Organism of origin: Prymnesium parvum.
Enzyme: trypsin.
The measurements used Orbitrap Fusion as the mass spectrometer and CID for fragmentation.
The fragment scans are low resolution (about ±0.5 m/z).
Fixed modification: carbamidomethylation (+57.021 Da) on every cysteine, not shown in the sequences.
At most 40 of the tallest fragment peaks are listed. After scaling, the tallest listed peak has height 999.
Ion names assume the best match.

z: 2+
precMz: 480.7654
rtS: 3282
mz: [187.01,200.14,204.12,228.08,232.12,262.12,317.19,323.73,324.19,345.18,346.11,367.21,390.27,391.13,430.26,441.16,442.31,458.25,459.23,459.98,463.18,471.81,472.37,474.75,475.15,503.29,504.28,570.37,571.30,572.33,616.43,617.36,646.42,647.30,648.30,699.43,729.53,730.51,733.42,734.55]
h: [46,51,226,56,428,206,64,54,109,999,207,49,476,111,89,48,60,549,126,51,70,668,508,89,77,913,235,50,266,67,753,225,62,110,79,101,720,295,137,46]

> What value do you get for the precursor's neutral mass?
959.516 Da, which is the difference m/z − 1.00728 multiplied by 2.

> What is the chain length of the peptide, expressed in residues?
Number of residues: 8.

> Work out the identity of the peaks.
y2 +SR (262.12); y3 +Q (390.27); y4 +L (503.29); y5 +L (616.43); y6 +L (729.53); b2 +CA (232.12); b3 +L (345.18); b4 +L (458.25); b5 +L (571.30); b6 +Q (699.43); a2 (204.12); a3 (317.19); a4 (430.26); precursor-H2O++ (471.81); y3 isotope (391.13); b4 isotope (459.23); y4 isotope (504.28); b5 isotope (572.33); y5 isotope (617.36); y6 isotope (730.51)

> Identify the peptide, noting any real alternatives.
CALLLQSR - almost certain

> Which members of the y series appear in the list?
y2, y3, y4, y5 and y6.

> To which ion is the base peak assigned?
The ion b3 gives the peak at m/z 345.18; it corresponds to the first 3 residues (CAL), charge 1+.

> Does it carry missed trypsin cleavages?
No missed sites.

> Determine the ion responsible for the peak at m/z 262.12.
What appears at m/z 262.12 is y2, namely the last 2 residues (SR), charge 1+.